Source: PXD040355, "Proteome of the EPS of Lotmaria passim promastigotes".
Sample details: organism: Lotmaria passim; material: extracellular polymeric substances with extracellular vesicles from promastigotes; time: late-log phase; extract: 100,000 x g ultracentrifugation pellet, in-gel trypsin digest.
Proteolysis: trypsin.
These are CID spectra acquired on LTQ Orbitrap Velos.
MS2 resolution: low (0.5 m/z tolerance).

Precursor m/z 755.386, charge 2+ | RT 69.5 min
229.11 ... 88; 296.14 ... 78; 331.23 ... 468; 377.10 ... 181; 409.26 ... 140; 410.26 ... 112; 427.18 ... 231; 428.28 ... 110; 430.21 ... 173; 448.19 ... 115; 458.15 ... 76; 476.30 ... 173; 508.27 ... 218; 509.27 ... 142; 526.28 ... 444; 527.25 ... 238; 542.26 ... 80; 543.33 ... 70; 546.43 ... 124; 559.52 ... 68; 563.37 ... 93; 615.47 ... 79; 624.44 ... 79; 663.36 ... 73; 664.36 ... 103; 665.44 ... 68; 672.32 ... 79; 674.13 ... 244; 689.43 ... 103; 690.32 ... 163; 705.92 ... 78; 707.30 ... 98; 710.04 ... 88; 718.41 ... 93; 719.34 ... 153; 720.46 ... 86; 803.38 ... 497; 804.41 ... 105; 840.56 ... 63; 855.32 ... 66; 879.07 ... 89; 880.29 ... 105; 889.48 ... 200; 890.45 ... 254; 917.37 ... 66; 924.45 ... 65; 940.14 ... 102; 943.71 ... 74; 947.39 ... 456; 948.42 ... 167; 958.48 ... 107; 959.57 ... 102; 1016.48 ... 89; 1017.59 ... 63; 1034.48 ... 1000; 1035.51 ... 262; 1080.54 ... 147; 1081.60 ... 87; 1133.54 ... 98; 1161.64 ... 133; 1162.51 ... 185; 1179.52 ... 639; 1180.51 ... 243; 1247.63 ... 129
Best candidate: VYNVSGSPFEVPSK [near certain]
Modified residues: none; Elemental formula: C69H104N16O22; Theoretical neutral mass: 1508.7511 Da; Bonds covered: 9 of 13; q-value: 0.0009; Observed mass: 1508.757 Da; Residues whose order the peaks leave open: P8-E10, P12-K14
Fragment assignments: y3 at 331.23, y4 at 430.21, y7 at 803.38, y8 at 890.45, y9 at 947.39, y10 at 1034.48, y11 at 1133.54, y12 at 1247.63, y12 2+ at 624.44, y13 2+ at 705.92, b3 at 377.10, b4 at 476.30, b5 at 563.37, b7 at 707.30, b10 at 1080.54, b11 at 1179.52, y5-NH3 at 542.26, y10-H2O at 1016.48, y12-H2O 2+ at 615.47, b4-H2O at 458.15, b7-NH3 at 690.32, b11-NH3 at 1162.51, a4 at 448.19, y9 isotope at 948.42, y10-H2O isotope at 1017.59, y10 isotope at 1035.51, b10 isotope at 1081.60, b11 isotope at 1180.51